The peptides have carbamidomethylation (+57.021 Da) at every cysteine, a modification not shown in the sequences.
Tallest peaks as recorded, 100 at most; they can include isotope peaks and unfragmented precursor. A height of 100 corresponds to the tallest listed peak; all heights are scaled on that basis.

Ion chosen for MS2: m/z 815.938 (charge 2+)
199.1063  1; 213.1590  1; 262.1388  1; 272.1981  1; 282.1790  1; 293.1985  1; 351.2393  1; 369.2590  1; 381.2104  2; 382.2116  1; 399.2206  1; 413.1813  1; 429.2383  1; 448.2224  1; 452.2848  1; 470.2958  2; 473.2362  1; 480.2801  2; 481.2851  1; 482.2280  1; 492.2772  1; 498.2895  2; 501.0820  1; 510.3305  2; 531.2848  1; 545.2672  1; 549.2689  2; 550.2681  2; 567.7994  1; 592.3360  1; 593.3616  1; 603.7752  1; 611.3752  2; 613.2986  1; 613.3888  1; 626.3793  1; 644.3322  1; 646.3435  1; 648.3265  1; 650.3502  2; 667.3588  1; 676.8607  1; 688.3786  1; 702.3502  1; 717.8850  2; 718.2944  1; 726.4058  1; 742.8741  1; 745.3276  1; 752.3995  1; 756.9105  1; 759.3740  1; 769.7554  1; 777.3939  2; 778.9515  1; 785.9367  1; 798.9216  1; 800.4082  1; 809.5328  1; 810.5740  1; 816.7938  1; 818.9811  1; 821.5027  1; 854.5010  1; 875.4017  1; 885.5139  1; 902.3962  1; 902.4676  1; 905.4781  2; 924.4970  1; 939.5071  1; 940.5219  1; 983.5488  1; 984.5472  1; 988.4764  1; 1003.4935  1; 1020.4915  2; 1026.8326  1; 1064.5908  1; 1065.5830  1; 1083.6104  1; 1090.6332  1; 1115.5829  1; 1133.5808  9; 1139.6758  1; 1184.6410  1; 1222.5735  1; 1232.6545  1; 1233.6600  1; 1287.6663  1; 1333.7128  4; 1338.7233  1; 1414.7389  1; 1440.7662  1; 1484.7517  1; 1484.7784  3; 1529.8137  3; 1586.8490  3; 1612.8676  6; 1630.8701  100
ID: TPVTVIDKEVTWDK
Posterior probability: 99%
Chemical formula: C74H119N17O24 | Monoisotopic mass: 1629.8614 Da | Cleavages seen: 13 of 13 | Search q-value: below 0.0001 | Stretches of unproven order: none
Identified fragments: b2 199.1063, y2 262.1388, b4-18 381.2104, b4-18 13C 382.2116, b4 399.2206, y3 448.2224, a5 470.2958, b5-18 480.2801, b5-18 13C 481.2851, b9^2 492.2772, b5 498.2895, internal PVTVI 510.3305, y4 549.2689, b11^2 592.3360, b6-18 593.3616, b6 611.3752, y5 648.3265, y11^2 667.3588, b12-17^2 676.8607, b7 726.4058, b13^2 742.8741, y13-17^2 756.9105, y6-18 759.3740, b8 854.5010, y7 905.4781, b9 983.5488, b9 13C 984.5472, y8 1020.4915, b10-18 1064.5908, b10-17 1065.5830, y9-18 1115.5829, y9 1133.5808, y10 1232.6545, y11 1333.7128, y12-18 1414.7389, b13 1484.7784, y13 1529.8137, prec 1630.8701

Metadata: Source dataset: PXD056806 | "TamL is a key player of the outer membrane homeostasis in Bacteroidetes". The biological material was derived from Flavobacterium johnsoniae. The sample: medium: CYE medium. The peptides come from proteins digested with trypsin. What were the spectra measured on? timsTOF Pro.